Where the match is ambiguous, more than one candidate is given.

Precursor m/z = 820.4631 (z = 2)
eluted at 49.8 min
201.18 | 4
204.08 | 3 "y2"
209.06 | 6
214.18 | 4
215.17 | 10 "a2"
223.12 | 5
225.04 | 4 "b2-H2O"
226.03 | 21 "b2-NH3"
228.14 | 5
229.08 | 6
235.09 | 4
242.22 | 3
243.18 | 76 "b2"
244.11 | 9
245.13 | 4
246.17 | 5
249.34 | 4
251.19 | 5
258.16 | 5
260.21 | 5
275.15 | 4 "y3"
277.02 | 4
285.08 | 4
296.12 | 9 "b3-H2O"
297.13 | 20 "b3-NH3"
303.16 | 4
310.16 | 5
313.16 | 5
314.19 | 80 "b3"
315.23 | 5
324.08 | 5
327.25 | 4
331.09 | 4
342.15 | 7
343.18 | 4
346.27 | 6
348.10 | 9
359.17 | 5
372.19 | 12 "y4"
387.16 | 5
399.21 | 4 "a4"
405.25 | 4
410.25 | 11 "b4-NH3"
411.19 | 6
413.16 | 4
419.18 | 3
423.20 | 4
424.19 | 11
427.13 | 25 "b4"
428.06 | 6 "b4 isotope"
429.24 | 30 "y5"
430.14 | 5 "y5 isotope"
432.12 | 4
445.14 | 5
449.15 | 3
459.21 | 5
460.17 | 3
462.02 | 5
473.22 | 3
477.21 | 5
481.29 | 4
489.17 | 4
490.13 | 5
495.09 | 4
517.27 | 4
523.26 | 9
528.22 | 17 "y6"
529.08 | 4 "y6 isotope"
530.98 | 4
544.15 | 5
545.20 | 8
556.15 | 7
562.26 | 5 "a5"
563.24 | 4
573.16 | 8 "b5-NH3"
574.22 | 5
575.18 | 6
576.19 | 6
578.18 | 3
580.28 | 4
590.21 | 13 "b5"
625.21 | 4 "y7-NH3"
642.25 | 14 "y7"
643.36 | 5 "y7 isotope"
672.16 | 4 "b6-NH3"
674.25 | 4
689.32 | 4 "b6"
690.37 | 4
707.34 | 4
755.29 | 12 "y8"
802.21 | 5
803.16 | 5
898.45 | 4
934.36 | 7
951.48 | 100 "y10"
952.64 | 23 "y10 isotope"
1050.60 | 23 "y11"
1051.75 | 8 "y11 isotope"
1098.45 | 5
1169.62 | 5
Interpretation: NQALYVPVLNVGPAGK [very high, 99%]
Modifications: none; Calculated mass: 1638.9093 Da; Bond coverage: 12 of 15; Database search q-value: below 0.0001; Source protein: Uncharacterized protein YqjN (yqjN, P54551); Species: Bacillus subtilis; Neutral mass: 1638.912 Da; Residues whose order the peaks leave open: N1-Q2, P7-V8, G15-K16

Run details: Organism of origin: Bacillus subtilis subsp. subtilis NCIB 3610 = ATCC 6051 = DSM 10. Conditions of this sample: strain: NCIB 3610; material: pellicle biofilm cells; time: 28 h. The digest was prepared with trypsin. These are HCD spectra. The fragment scans are low resolution (about ±0.5 m/z).